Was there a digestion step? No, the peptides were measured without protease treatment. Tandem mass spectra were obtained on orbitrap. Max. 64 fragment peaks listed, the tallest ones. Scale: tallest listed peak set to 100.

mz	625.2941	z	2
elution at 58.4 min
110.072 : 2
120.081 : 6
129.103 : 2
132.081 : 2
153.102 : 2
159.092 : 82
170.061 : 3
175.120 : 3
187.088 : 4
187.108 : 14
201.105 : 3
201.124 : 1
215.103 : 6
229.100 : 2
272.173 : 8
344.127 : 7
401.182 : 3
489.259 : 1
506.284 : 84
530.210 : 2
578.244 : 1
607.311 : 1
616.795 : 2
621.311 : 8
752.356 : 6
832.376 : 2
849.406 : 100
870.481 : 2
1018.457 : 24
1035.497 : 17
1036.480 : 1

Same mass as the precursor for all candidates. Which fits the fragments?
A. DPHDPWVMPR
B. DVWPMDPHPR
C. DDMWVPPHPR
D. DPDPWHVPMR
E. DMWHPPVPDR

B
In terms of matched b and y ions, the counts are 2 for A, 8 for B, 3 for C, 1 for D and 1 for E.

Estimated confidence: 0.99
Peak annotations: y7 at 849.406, y4 at 506.284, immonium W at 159.092, y8-NH3 at 1018.457, a2 at 187.108, y5 at 621.311, y2 at 272.173, internal-PMD at 344.127, b2 at 215.103, y6 at 752.356, internal-PM-CO at 201.105, y1 at 175.120, b3 at 401.182, immonium H at 110.072, internal-PM at 229.100, y7-NH3 at 832.376, internal-WPMD at 530.210, internal-PMDPH at 578.244, y4-NH3 at 489.259